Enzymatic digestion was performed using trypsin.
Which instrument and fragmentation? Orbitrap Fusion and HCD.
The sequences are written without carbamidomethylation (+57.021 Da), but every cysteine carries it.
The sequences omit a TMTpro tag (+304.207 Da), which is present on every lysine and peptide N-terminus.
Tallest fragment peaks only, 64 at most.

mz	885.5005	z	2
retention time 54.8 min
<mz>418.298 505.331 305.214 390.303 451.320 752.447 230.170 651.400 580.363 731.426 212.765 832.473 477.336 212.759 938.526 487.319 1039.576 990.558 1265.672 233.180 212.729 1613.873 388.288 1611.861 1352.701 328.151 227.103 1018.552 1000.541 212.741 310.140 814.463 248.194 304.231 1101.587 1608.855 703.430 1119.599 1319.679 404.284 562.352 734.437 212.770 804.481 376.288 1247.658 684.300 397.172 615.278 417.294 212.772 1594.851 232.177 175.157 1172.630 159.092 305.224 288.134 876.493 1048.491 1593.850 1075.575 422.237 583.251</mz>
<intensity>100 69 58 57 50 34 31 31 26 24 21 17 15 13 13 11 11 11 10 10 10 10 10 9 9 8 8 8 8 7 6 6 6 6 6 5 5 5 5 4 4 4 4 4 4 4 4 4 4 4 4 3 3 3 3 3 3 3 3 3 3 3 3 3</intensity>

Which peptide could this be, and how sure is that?
LSPETWTAEK (high)

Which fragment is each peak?
* 159.092 = imm W
* 227.103 = int PE
* 288.134 = int TW
* 305.214 = whole tag
* 310.140 = int PET-H2O
* 328.151 = int PET
* 390.303 = a1
* 418.298 = b1
* 451.320 = y1
* 477.336 = a2
* 487.319 = b2-H2O
* 505.331 = b2
* 562.352 = y2-H2O
* 580.363 = y2
* 615.278 = int PETWT
* 651.400 = y3
* 703.430 = a4
* 731.426 = b4
* 734.437 = y4-H2O
* 752.447 = y4
* 804.481 = a5
* 814.463 = b5-H2O
* 832.473 = b5
* 876.493 = precursor-H2O++
* 938.526 = y5
* 990.558 = a6
* 1000.541 = b6-H2O
* 1018.552 = b6
* 1039.576 = y6
* 1101.587 = b7-H2O
* 1119.599 = b7
* 1172.630 = b8-H2O
* 1247.658 = y8-H2O
* 1265.672 = y8
* 1319.679 = b9
* 1352.701 = y9

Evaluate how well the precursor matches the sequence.
Theory gives m/z 885.5001; the error is then +0.5 ppm.

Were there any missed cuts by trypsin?
Count: 0.